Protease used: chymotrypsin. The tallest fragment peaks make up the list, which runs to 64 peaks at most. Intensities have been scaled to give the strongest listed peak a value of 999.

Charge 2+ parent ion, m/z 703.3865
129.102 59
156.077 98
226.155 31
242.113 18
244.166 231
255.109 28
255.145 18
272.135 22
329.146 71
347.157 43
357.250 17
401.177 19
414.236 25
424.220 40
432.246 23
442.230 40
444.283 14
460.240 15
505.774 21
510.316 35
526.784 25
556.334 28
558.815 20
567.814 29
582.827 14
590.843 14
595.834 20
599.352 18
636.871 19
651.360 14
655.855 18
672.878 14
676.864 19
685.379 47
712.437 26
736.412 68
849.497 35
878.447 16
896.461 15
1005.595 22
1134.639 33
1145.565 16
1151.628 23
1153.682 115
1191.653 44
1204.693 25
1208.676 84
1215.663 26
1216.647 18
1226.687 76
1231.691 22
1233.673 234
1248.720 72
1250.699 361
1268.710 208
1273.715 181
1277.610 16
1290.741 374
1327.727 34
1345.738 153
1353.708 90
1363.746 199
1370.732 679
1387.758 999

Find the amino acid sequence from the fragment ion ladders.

The precursor appears at m/z 703.3865 with charge 2+; its neutral mass is 1404.758 Da.

The y series goes from the C-terminus, and its starting value is water plus a proton (19.018):
y1 156.077: +137.059 = H
y2 255.145: +99.068 = V
y4 510.316: +255.171 = perhaps R + V (order unknown)
y6 736.412: +226.096 = perhaps E + P (order unknown)
y7 849.497: +113.085 = L/I
y8 1005.595: +156.098 = R
y9 1134.639: +129.044 = E
y10 1290.741: +156.102 = R
Step from the final y ion to the whole peptide (MH+): 115.02 = D

The b series is read from the N-terminus and starts from a proton (1.007):
b2 272.135: +271.128 = perhaps D + R (order unknown)
b3 401.177: +129.042 = E
b? 896.461: +495.284 = an unassigned stretch
b? 1151.628: +255.167 = perhaps R + V (order unknown)
b? 1250.699: +99.071 = V
Delta (MH+ - H2O - last b): 137.06 = H

These steps get as far as DRERL(226.096 Da)(255.167 Da)VH, leaving the gaps open. Read L as L or I.

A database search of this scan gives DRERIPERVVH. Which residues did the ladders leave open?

PE weighs 226.095, for the gap of 226.096.
RV weighs 255.170, for the gap of 255.167.
The peptide's calculated mass is 1404.759 Da.

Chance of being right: 0.99
Fragment annotation: 156.08 y1, 255.15 y2, 510.32 y4, 736.41 y6, 849.50 y7, 1005.60 y8, 1134.64 y9, 1290.74 y10, 272.14 b2, 401.18 b3, 896.46 b7, 526.78 b8++, 1151.63 b9, 1250.70 b10, 558.82 y9-H2O++, 1273.72 y10-NH3, 636.87 y10-H2O++, 255.11 b2-NH3, 878.45 b7-H2O, 1233.67 b10-NH3